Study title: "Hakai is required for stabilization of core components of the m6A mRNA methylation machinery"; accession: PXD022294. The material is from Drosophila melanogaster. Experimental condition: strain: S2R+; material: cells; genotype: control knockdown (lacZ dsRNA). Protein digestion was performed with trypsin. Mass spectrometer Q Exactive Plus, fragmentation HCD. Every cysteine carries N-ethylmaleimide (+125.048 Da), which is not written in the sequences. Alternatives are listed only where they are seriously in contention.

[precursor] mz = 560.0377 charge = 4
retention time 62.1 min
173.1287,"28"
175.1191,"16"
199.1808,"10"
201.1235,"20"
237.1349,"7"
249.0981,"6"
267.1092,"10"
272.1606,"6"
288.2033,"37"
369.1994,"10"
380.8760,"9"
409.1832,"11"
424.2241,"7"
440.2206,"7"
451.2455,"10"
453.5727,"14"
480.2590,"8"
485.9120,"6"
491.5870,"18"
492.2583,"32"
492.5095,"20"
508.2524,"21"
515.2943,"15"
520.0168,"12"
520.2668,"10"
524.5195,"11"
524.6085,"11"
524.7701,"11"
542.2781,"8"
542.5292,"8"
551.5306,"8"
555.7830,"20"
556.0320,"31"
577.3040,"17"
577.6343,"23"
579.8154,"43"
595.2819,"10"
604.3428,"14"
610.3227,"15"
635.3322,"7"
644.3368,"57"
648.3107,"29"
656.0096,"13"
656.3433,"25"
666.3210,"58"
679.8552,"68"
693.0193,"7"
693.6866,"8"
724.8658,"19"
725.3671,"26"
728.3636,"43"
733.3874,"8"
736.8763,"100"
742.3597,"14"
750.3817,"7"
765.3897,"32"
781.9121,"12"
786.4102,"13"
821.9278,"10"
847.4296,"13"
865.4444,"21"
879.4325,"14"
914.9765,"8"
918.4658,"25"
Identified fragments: 736.8763 (y12^2) | 679.8552 (y11^2) | 666.3210 (b7) | 644.3368 (y10^2) | 579.8154 (y9^2) | 728.3636 (y12-NH3^2) | 288.2033 (y2) | 765.3897 (b8) | 492.2583 (y17^4) | 556.0320 (parent-NH3^4+i) | 648.3107 (b7-H2O) | 656.3433 (y17^3+i) | 577.6343 (y15^3+i) | 865.4444 (y15^2) | 508.2524 (b5) | 492.5095 (y17^4+i) | 555.7830 (parent-NH3^4) | 491.5870 (y12^3) | 577.3040 (y15^3) | 175.1191 (y1) | 610.3227 (y16^3) | 515.2943 (y8^2) | 879.4325 (b9) | 453.5727 (y11^3) | 786.4102 (y13^2) | 656.0096 (y17^3) | 524.7701 (y18^4+i) | 524.6085 (y13^3) | 409.1832 (b4) | 524.5195 (y18^4) | 451.2455 (y7^2) | 821.9278 (y14^2) | 595.2819 (b6) | 267.1092 (internal EH) | 542.2781 (y19^4) | 542.5292 (y19^4+i) | 914.9765 (y16^2) | 480.2590 (a5) | 440.2206 (b9^2) | 635.3322 (y10-H2O^2) | 237.1349 (internal HV) | 249.0981 (internal EH-H2O)
Match: AAEHVSAVNAEEKQRAEELR (high)
Modified residues: none
Chemical formula: C92H153N31O34
Precursor mass error: +0.9 ppm
Share of listed intensity explained: 77%
Source protein: Kinesin heavy chain (Khc, P17210)
Residues: 700-719
Neutral mass: 2236.122 Da
Residues the ladder does not order: Q14-E18